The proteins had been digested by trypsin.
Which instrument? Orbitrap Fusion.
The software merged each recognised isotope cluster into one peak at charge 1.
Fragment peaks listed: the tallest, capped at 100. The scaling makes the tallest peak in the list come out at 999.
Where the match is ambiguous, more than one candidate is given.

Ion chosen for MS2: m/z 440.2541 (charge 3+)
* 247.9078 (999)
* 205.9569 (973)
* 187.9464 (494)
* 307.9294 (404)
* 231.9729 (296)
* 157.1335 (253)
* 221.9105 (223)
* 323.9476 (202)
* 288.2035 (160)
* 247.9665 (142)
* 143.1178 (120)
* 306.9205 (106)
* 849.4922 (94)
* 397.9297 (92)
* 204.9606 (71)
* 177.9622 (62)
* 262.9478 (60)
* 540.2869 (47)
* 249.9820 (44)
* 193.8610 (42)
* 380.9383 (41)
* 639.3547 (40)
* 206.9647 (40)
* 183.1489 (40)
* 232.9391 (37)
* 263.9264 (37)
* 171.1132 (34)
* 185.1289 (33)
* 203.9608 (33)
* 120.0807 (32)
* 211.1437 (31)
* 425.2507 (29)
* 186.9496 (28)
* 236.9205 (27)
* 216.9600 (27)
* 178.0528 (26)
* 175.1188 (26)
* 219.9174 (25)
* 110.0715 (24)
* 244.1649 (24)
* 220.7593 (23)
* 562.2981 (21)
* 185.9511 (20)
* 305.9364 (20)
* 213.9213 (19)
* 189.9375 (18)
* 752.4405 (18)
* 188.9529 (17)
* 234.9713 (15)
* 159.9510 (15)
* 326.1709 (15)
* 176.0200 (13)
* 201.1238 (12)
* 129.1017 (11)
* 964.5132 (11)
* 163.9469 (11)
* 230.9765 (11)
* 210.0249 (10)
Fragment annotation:
175.1188,y1
288.2035,y2
540.2869,y4
639.3547,y5
752.4405,y6
849.4922,y7
425.2507,y7(2+)
964.5132,y8
185.1289,b2
157.1335,a2
110.0715,imm. H
Hits:
1. AIGIDPLVHDIR (good, 90%)
PTMs: none
Calculated monoisotopic mass: 1317.7405 Da
Mass error: -0.0 ppm
Intensity explained: 13%
Bond coverage: 8 of 11
Precursor neutral mass: 1317.740 Da